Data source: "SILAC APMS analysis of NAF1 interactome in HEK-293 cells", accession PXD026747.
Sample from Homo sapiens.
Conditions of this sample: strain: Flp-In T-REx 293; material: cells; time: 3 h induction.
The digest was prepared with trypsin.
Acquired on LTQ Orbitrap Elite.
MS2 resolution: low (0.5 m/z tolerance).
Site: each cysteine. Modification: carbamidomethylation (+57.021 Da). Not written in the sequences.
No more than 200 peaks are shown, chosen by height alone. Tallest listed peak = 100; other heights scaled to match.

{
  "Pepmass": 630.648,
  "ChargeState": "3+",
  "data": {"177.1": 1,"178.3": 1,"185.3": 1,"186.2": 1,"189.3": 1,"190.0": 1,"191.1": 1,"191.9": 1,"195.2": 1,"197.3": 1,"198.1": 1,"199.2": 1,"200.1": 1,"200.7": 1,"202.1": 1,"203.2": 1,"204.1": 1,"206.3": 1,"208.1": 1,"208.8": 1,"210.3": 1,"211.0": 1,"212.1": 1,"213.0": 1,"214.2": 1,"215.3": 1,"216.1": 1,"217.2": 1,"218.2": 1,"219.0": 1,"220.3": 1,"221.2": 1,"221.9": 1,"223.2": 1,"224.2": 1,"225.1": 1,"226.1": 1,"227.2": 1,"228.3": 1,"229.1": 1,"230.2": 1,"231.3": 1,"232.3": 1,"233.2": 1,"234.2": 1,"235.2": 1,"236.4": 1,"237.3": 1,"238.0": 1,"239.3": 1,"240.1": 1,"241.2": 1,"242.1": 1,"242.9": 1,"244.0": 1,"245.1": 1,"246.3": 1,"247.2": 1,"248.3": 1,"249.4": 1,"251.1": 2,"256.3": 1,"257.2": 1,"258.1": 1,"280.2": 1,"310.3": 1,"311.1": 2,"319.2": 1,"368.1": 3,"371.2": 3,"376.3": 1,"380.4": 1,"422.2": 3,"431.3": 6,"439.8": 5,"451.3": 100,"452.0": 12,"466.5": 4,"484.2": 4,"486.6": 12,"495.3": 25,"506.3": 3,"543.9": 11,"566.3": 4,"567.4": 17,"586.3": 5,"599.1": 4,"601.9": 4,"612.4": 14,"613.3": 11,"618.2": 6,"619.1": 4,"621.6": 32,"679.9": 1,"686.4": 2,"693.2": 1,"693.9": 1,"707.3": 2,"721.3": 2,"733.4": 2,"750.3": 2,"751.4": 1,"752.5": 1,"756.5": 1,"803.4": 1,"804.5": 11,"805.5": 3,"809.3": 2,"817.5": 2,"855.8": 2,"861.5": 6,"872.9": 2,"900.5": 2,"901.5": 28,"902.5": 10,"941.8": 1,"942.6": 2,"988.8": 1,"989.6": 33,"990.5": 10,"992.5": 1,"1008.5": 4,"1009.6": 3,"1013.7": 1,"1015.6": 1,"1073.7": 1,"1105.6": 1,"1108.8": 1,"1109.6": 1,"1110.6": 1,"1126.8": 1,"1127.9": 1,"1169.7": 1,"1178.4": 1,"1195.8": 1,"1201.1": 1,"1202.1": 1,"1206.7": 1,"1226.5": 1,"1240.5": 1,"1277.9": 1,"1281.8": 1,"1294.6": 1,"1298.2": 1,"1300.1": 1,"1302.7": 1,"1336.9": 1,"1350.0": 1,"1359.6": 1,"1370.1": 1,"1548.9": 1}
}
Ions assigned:
m/z 422.2: b12-H2O++
m/z 431.3: b12++
m/z 451.3: b6+
m/z 486.6: b13-H2O++ or b13-NH3++
m/z 495.3: b13++
m/z 543.9: b14++
m/z 599.1: y13-H2O++
m/z 733.4: b10+
m/z 804.5: y8+
m/z 805.5: y8+ isotope
m/z 861.5: b12+
m/z 901.5: y9+
m/z 902.5: y9+ isotope
m/z 989.6: b13+
m/z 990.5: b13+ isotope
Top hit: GAGAGHPGAGGAQPPDSPAGVR(+6) (90%)
Mods: a heavy SILAC label on R22
Calculated monoisotopic mass: 1888.9235 Da
Intensity explained: 57%
Bonds covered: 5 of 21
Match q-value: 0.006
Observed mass: 1888.922 Da